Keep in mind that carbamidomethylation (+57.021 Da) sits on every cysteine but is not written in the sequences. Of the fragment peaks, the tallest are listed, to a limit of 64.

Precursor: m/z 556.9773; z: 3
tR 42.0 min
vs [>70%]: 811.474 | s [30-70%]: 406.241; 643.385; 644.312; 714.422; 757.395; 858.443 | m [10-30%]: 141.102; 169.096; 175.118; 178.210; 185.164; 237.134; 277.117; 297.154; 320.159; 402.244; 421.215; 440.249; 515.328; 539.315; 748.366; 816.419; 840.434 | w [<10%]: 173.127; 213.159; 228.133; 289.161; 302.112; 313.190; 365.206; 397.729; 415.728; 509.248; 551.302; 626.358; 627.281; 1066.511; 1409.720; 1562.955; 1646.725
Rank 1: QRFPDLTPAQIINR - very high, 99%
Formula: C74H121N23O21; Calculated mass: 1667.9107 Da; Error: -0.4 ppm; Bond coverage: 9 of 13; Source protein: Mycosin-1 (mycP1, A0QNL1); Species: Mycolicibacterium smegmatis; Measured neutral mass: 1667.910 Da; Order taken from the database: Q1-D5
Peak annotations:
ion	m/z
internal-PA-CO	141.102
internal-PA	169.096
y1	175.118
internal-IN	228.133
y2	289.161
internal-PAQ	297.154
y7-NH3 2+	397.729
y3	402.244
y7 2+	406.241
b7-NH3 2+	421.215
y4	515.328
precursor-NH3 3+	551.302
y5-NH3	626.358
b5-NH3	627.281
y5	643.385
b5	644.312
y6	714.422
b6	757.395
y7	811.474
b7-H2O	840.434
b7	858.443

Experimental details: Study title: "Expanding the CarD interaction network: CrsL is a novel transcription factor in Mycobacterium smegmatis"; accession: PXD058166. The sample was prepared from Mycolicibacterium smegmatis. Sample details: material: cells; genotype: wild type (untagged); time: stationary phase (24 h); medium: Middlebrook 7H9 with 0.2% glycerol and 0.05% Tween 80; extract: anti-FLAG immunoprecipitation eluate. The proteins underwent trypsin digestion. Instrument: Orbitrap Fusion Lumos, HCD.